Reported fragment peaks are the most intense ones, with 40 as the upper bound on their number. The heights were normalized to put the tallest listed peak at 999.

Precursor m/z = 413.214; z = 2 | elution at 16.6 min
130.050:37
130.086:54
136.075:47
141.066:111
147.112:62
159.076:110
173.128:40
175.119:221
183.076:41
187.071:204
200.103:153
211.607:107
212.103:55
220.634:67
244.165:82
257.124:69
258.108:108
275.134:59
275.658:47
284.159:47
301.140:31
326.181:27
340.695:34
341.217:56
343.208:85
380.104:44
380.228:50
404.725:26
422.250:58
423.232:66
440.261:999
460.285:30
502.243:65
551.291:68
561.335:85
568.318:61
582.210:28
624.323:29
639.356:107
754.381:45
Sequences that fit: {"ADAQPPAR": 0.99}
Explained intensity: 64%; Backbone bonds with an ion: 6 of 7; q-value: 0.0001; Protein match: Ubinuclein-2 (Ubn2, Q80WC1); Position in protein: 49-56; Precursor neutral mass: 824.413 Da; Residues the ladder does not order: P6-A7
Fragment ions: 159.076 is a2+, 175.119 is y1+, 187.071 is b2+, 200.103 is internal AQ, 220.634 is y4++, 258.108 is b3+, 326.181 is y3-NH3+, 343.208 is y3+, 422.250 is y4-H2O+, 423.232 is y4-NH3+, 440.261 is y4+, 551.291 is y5-NH3+, 568.318 is y5+, 639.356 is y6+, 754.381 is y7+

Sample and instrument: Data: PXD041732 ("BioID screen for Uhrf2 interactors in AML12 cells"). This sample is of Mus musculus origin. Sample details: strain: AML12; material: hepatocyte cell line cells; genotype: doxycycline-inducible Uhrf2-BioID; treatment: doxycycline + MG-132; dose: doxycycline 10 ug/ml, MG-132 5 uM; medium: DMEM, 10% FBS, 1% penicillin/streptomycin, 50 uM biotin; extract: streptavidin pull-down of biotinylated proteins. Proteins were subjected to digestion with trypsin. These spectra were measured on Q Exactive HF.